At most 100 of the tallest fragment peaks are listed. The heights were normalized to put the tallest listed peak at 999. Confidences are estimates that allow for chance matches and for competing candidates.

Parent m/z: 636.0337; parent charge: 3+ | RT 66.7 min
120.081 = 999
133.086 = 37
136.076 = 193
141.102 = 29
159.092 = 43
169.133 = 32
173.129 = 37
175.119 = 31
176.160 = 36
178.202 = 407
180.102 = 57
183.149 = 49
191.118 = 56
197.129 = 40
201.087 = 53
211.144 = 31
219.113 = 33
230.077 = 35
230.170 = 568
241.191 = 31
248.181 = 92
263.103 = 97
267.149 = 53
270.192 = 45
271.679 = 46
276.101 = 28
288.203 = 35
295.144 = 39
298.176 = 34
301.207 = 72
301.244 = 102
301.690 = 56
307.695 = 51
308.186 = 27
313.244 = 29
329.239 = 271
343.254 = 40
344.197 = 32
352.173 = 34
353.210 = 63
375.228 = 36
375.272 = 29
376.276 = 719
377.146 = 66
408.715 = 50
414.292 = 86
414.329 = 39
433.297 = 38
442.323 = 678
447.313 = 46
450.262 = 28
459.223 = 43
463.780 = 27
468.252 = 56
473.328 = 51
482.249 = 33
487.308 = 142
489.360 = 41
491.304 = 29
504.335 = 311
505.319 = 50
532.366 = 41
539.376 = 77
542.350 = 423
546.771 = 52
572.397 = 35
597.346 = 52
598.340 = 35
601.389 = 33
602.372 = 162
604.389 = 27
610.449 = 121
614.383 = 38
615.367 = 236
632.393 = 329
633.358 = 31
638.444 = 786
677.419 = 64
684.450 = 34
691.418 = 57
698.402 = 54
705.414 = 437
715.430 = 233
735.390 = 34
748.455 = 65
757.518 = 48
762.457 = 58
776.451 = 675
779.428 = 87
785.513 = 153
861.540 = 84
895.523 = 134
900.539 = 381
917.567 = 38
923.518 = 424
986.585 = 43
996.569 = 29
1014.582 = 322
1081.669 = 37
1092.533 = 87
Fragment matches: y1 (376.28), y2 (504.34), y3 (632.39), y4 (779.43), b1 (329.24), b2 (442.32), b3 (539.38), b4 (638.44), b5 (785.51), b6 (900.54), b7 (1014.58), y2-NH3 (487.31), y3-H2O (614.38), y3-NH3 (615.37), y3-NH3²⁺ (308.19), y4-CH4SO (715.43), b7-H2O (996.57), a1 (301.24), a2 (414.33), a4 (610.45), a5 (757.52), a7 (986.59), internal-PV-CO (169.13), internal-LP-CO (183.15), internal-PV (197.13), internal-LP (211.14), internal-DN (230.08), internal-FD (263.10), internal-M[+15.9949]Q (276.10), internal-PVF (344.20), internal-FDN (377.15), internal-PVFD (459.22), imm F (120.08), cleaved tag (230.17)
Assignment: [+229.1629]-VLPVFDNLM[+15.9949]QQK[+229.1629] (99%)
Mods: a TMT 6/10/11-plex tag on the N-terminus, oxidation on M9 and a TMT 6/10/11-plex tag on K12
Calculated mass: 1905.0800 Da
Error: -0.4 ppm
Explained intensity: 57%
Cleavages seen: 11 of 11
Peptide ends: one end was not made by the enzyme
Residues whose order the peaks leave open: none

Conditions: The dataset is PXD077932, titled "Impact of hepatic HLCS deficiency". Derived from Mus musculus. Recorded for this sample: run type: fraction series; material: liver; genotype: Hlcs floxed; time: 24 h fasted; tmt mix: eGFP-injected control and iCre-injected Hlcs liver knockout; fraction: 12. Cleavage enzyme: trypsin. Acquired on Orbitrap Fusion Lumos with HCD.